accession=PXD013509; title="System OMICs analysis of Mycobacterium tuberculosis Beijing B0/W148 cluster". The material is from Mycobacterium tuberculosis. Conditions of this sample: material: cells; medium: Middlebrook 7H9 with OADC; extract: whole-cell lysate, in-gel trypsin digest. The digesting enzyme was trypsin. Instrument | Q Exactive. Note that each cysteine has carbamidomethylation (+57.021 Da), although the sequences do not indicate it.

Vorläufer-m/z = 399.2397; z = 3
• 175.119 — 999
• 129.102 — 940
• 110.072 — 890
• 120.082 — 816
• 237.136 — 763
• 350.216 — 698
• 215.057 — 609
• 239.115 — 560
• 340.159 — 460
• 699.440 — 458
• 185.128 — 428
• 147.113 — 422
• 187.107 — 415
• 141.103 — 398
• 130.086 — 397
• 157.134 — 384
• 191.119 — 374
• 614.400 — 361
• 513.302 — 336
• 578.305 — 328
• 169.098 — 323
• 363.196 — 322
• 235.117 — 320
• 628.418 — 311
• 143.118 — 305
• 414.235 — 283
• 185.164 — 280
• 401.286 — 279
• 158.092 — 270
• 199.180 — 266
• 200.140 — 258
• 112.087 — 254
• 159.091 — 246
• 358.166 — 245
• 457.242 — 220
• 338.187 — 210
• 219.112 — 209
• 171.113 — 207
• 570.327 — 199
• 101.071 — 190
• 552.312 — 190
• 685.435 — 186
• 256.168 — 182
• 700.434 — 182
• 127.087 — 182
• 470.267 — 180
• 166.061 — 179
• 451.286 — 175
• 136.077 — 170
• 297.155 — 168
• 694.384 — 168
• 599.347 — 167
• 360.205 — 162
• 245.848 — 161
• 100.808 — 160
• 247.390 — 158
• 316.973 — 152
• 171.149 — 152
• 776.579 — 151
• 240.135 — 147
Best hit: AKVDVLIVHTT
Match confidence: 99%
Lower-ranked matches: none in contention
Mods: none; Calculated mass: 1194.6972 Da; Mass error: +0.0 ppm; Matched intensity: 18%; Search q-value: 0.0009; Organism: Mycobacterium tuberculosis; Measured neutral mass: 1194.697 Da
Peak annotations:
* 110.072 = Imm-H
* 340.159 = y3-H2O
* 141.103 = b3-H2O++
* 513.302 = b5
* 414.235 = b4
* 200.140 = b2
* 358.166 = y3
* 457.242 = y4
* 570.327 = y5
* 552.312 = y5-H2O